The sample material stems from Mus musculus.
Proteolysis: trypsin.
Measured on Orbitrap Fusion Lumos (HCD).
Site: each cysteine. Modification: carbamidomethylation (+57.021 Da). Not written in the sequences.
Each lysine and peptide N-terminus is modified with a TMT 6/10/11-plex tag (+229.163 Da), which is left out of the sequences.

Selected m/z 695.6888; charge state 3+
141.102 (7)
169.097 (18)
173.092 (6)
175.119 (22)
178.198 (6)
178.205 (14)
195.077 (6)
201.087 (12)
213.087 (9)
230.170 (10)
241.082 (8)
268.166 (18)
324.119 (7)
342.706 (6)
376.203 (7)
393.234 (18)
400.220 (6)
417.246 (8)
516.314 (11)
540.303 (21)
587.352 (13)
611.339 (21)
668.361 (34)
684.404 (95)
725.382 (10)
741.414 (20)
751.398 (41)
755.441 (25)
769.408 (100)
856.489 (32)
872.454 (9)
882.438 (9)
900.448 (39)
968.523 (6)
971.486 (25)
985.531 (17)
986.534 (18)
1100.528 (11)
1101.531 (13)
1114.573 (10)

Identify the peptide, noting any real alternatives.
YFAGTMAEETAPAVLER
Match confidence: confident, 99%

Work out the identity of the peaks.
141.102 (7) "int(AP-CO)"
169.097 (18) "int(AP)"
173.092 (6) "int(TA)"
175.119 (22) "y1"
178.198 (6) "unknown"
178.205 (14) "unknown"
195.077 (6) "unknown"
201.087 (12) "int(AE)"
213.087 (9) "unknown"
230.170 (10) "whole tag"
241.082 (8) "unknown"
268.166 (18) "int(PAV)"
324.119 (7) "unknown"
342.706 (6) "y6^2"
376.203 (7) "unknown"
393.234 (18) "b1"
400.220 (6) "y3-NH3"
417.246 (8) "y3"
516.314 (11) "y4"
540.303 (21) "b2"
587.352 (13) "y5"
611.339 (21) "b3"
668.361 (34) "b4"
684.404 (95) "y6"
725.382 (10) "unknown"
741.414 (20) "a5"
751.398 (41) "b5-H2O"
755.441 (25) "y7"
769.408 (100) "b5"
856.489 (32) "y8"
872.454 (9) "a6"
882.438 (9) "b6-H2O"
900.448 (39) "b6"
968.523 (6) "unknown"
971.486 (25) "b7"
985.531 (17) "y9"
986.534 (18) "y9+i"
1100.528 (11) "b8"
1101.531 (13) "b8+i"
1114.573 (10) "y10"

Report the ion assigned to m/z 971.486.
The peak at m/z 971.486 comes from b7, that is, the first 7 residues (YFAGTMA), charge 1+.

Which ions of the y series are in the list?
y1, y3, y4, y5, y6, y7, y8, y9 and y10.

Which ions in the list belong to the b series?
b1, b2, b3, b4, b5, b6, b7 and b8.

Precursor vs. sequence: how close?
We calculate m/z 695.6890, so the error is -0.3 ppm.